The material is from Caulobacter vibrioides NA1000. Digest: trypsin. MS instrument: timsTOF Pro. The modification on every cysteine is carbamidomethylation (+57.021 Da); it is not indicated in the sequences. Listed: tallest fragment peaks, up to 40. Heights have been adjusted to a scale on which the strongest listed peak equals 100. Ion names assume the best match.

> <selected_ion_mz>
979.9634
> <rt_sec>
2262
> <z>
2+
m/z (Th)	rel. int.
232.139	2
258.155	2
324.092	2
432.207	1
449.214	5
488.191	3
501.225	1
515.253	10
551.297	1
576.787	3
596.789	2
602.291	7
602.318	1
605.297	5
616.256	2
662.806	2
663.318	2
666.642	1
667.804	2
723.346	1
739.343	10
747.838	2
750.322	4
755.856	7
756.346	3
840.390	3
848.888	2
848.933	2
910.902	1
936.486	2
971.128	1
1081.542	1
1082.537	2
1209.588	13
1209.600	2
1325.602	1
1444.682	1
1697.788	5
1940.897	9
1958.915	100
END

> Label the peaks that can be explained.
y2 (232.14) | b3 (449.21) | internal WWD (488.19) | y5 (515.25) | y11^2 (576.79) | y12-NH3^2 (596.79) | y6 (602.29) | y12^2 (605.30) | y13^2 (662.81) | y7 (739.34) | b5 (750.32) | y14^2 (755.86) | y15-NH3^2 (840.39) | y15^2 (848.89) | y10 (1081.54) | y12 (1209.60)

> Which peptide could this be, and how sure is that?
YVWWDGAQTLHSPADGR [confident, 98%]